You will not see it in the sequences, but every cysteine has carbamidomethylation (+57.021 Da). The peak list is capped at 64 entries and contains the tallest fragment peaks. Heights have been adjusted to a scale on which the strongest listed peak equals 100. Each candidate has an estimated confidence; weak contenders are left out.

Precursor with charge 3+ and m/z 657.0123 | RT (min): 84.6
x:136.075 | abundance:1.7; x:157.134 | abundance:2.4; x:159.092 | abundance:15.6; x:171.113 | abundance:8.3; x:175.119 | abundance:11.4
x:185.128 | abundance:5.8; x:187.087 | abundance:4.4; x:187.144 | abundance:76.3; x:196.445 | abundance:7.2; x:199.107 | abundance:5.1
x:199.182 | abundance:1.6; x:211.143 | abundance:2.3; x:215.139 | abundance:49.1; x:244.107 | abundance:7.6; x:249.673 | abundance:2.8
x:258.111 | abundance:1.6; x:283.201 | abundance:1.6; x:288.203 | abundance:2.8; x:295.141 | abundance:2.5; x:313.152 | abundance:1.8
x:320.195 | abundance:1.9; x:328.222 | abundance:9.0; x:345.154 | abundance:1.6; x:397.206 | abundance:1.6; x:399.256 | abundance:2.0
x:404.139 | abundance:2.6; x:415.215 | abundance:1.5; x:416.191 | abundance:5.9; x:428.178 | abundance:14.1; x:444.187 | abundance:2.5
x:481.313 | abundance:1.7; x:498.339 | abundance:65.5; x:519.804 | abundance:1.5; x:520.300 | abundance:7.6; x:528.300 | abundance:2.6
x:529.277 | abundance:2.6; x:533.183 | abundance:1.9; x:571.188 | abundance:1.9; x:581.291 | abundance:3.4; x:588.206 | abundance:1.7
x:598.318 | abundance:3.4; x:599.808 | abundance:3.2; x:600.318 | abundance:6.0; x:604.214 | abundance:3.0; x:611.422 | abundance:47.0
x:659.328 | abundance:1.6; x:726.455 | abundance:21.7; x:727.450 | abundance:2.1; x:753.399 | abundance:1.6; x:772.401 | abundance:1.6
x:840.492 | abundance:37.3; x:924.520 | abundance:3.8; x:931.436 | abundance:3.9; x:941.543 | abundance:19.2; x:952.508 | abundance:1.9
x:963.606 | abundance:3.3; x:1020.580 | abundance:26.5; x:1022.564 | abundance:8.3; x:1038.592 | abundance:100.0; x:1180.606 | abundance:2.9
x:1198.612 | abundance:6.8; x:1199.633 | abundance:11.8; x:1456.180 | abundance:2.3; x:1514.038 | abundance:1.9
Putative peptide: TLIAEGWCPTNDLPLIR - 99%
Mods: only the fixed ones | Formula: C88H141N23O26S | Calculated mass: 1968.0139 Da | Precursor error: +0.6 ppm | Bonds covered: 13 of 16 | Organism: Sordaria macrospora | Precursor neutral mass: 1968.015 Da | Order not shown by the fragments: T1-L2, G6-W7, P14-L15
Explained peaks:
175.119 y1
288.203 y2
498.339 y4
249.673 y4 2+
611.422 y5
726.455 y6
840.492 y7
941.543 y8
1038.592 y9
519.804 y9 2+
1198.612 y10
599.808 y10 2+
215.139 b2
328.222 b3
399.256 b4
528.300 b5
931.436 b8
481.313 y4-NH3
924.520 y8-NH3
1020.580 y9-H2O
1180.606 y10-H2O
753.399 b7-H2O
187.144 a2
157.134 int IA-CO
171.113 int PT-CO
185.128 int IA
199.107 int PT
211.143 int LP
244.107 int GW
295.141 int PTN-H2O
313.152 int PTN
404.139 int GWC
428.178 int PTND
444.187 int AEGW
533.183 int EGWC
159.092 imm W

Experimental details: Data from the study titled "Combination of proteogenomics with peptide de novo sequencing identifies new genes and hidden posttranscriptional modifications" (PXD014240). Sample source (organism): Sordaria macrospora. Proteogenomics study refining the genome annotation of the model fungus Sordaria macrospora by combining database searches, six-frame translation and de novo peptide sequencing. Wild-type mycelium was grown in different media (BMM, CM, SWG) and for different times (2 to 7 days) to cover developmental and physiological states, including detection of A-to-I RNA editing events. Conditions of this sample: strain: R19027 (wild type); genotype: wild type; genome: PRJNA391581; material: mycelium; time: 7 days; medium: BMM liquid medium; method: trypsin digestion, pH 8. The protein sample was treated with trypsin for digestion.